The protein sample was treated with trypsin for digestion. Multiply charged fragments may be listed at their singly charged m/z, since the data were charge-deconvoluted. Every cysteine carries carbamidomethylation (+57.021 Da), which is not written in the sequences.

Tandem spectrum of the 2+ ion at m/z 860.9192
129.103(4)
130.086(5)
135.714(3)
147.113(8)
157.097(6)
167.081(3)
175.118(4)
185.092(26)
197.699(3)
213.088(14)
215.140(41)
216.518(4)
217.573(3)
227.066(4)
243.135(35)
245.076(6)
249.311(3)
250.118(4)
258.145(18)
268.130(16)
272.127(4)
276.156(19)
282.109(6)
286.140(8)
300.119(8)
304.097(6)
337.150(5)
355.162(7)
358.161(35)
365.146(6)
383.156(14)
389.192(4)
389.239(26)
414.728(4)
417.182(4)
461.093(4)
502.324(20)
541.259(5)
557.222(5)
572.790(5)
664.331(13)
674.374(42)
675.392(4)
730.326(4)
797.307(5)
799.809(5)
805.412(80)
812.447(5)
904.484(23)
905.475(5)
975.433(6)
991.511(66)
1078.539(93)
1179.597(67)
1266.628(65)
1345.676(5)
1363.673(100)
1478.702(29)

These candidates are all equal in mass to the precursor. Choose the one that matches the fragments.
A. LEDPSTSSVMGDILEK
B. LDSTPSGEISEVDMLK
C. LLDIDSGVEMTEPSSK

A, i.e. LEDPSTSSVMGDILEK. Match counts for b and y ions: 16 for A, 1 for B and 1 for C.

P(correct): 99%
Ions assigned: 129.103 (y1-H2O); 130.086 (y1-NH3); 147.113 (y1); 157.097 (internal-PS-CO); 167.081 (internal-PS-H2O); 185.092 (internal-PS); 213.088 (internal-DP); 215.140 (a2); 227.066 (internal-ED-H2O); 243.135 (b2); 245.076 (internal-ED); 258.145 (y2-H2O); 268.130 (internal-PST-H2O); 276.156 (y2); 282.109 (internal-DPS-H2O); 286.140 (internal-PST); 300.119 (internal-DPS); 304.097 (internal-MGD); 358.161 (b3); 389.239 (y3); 417.182 (internal-MGDI); 502.324 (y4); 674.374 (y6); 730.326 (b7); 805.412 (y7); 904.484 (y8); 991.511 (y9); 1078.539 (y10); 1179.597 (y11); 1266.628 (y12); 1345.676 (y13-H2O); 1363.673 (y13); 1478.702 (y14)